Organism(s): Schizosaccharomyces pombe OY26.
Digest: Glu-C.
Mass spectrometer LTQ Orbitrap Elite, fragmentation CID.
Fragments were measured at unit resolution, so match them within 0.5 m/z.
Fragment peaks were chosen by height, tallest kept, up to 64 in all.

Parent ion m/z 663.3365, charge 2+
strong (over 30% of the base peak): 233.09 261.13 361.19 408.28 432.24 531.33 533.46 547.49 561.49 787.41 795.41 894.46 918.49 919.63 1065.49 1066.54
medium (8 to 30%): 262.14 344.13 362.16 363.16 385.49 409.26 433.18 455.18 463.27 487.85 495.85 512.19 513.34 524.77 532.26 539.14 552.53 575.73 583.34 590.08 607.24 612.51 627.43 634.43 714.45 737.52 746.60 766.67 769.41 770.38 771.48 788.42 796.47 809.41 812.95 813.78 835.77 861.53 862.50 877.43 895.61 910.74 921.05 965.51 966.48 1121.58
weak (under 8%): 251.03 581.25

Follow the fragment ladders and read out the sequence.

The precursor, m/z 663.3365 with charge state 2+, has neutral mass 1324.658 Da.

Starting from water plus a proton (19.018), the y series reads from the C-terminus:
y ion 361.19: +342.17 = a gap that fits R + W (order open)
y ion 432.24: +71.05 = A
y ion 531.33: +99.09 = V
y ion 787.41: +256.08 = a gap consistent with K/Q + K/Q
y ion 918.49: +131.08 = M
y ion 1065.49: +147.00 = F
Whole peptide (MH+) minus the last y ion: 260.18 = a gap that fits E + M, or F + L/I, or L/I + M(+15.99), or P + Y (order open)

b ions, from the N-terminus, starting at a proton (1.007):
b2 261.13: +260.12 = a gap that fits E + M, or F + L/I, or L/I + M(+15.99), or P + Y (order open)
b3 408.28: +147.15 = F
b4 539.14: +130.86 = M
b6 795.41: +256.27 = a gap consistent with K/Q + K/Q
b7 894.46: +99.05 = V
b8 965.51: +71.05 = A
b9 1121.58: +156.07 = R
What remains between the final b ion and the whole peptide (MH+, less water)? 186.08 = a gap that fits W, or A + D, or E + G, or S + V (order open)

Putting the steps together: [260.12]FM[256.27]VAR[186.08]. This is not a full sequence.

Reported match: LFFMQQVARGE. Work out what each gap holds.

LF accounts for the 260.12 gap (calc. 260.152).
QQ accounts for the 256.27 gap (calc. 256.117).
GE accounts for the 186.08 gap (calc. 186.064).
Its calculated mass is 1324.660 Da, and the precursor gives 1324.658.

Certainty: near certain, 99%
Fragment ions: 432.24 = y(4) | 531.33 = y(5) | 787.41 = y(7) | 561.49 = b(9) 2+ | 1065.49 = y(9) | 361.19 = y(3) | 918.49 = y(8) | 408.28 = b(3) | 261.13 = b(2) | 1066.54 = y(9) M+1 | 533.46 = y(9) 2+ | 894.46 = b(7) | 233.09 = a(2) | 919.63 = y(8) M+1 | 795.41 = b(6) | 788.42 = y(7) M+1 | 433.18 = y(4) M+1 | 965.51 = b(8) | 532.26 = y(5) M+1 | 539.14 = b(4) | 1121.58 = b(9) | 770.38 = y(7)-NH3 | 877.43 = b(7)-NH3 | 966.48 = b(8) M+1 | 895.61 = b(7) M+1 | 362.16 = y(3) M+1 | 769.41 = y(7)-H2O | 344.13 = y(3)-NH3 | 409.26 = b(3) M+1 | 796.47 = b(6) M+1